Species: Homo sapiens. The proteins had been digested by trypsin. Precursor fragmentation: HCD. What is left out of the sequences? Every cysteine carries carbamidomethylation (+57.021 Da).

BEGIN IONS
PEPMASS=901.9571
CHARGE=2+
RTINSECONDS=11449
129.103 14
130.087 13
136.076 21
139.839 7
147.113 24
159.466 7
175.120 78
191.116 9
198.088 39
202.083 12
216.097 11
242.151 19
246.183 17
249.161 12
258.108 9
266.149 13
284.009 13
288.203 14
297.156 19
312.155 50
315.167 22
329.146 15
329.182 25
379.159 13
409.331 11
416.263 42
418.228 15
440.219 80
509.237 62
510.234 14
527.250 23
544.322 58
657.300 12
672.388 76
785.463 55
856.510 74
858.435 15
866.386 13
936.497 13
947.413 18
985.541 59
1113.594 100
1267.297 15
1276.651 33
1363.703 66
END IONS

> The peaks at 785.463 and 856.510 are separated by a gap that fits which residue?
They sit 71.047 apart, and that matches alanine (A) (residue mass 71.037).

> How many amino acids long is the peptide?
The peptide is 15 residues long.

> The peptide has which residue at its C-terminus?
The residue is arginine (R).

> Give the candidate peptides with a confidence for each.
(pyro)-QSLQSYQEALQQQIR (confident)

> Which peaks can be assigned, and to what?
y1 +R = 175.120 | y2 +I = 288.203 | y3 +Q = 416.263 | y4 +Q = 544.322 | y5 +Q = 672.388 | y6 +L = 785.463 | y7 +A = 856.510 | y8 +E = 985.541 | y9 +Q = 1113.594 | y10 +Y = 1276.651 | y11 +S = 1363.703 | b3 +(pyro)-QSL = 312.155 | b4 +Q = 440.219 | b5 +S = 527.250 | b8 +YQE = 947.413 | b5-H2O = 509.237 | int QS-H2O = 198.088 | int QS = 216.097 | int LQ = 242.151 | int QE = 258.108 | int QEA = 329.146 | int SLQ = 329.182 | imm(Y) = 136.076

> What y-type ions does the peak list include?
y1, y2, y3, y4, y5, y6, y7, y8, y9, y10 and y11.